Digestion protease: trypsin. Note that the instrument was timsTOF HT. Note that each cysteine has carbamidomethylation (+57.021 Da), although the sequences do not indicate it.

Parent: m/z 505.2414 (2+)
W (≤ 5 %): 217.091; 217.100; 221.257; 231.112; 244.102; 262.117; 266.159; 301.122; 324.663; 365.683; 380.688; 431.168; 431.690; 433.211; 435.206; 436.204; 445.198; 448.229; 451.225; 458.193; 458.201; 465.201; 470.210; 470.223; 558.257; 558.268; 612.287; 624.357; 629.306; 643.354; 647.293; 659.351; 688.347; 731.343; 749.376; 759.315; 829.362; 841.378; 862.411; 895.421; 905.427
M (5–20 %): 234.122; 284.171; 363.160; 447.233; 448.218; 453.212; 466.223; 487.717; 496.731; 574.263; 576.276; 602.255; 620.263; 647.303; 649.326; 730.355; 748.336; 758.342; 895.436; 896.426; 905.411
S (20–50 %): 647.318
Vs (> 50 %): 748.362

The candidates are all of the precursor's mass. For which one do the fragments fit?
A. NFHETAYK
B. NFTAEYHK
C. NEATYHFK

B
The number of matched b and y ions is 4 for A, 9 for B and 2 for C.

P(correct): 99%
Identified fragments:
mz,ion
284.171,y2
447.233,y3
576.276,y4
647.318,y5
748.362,y6
895.436,y7
448.218,y7^2
262.117,b2
363.160,b3
266.159,y2-H2O
558.268,y4-H2O
629.306,y5-H2O
730.355,y6-H2O
731.343,y6-NH3
365.683,y6-H2O^2
234.122,a2
496.731,prec-NH3^2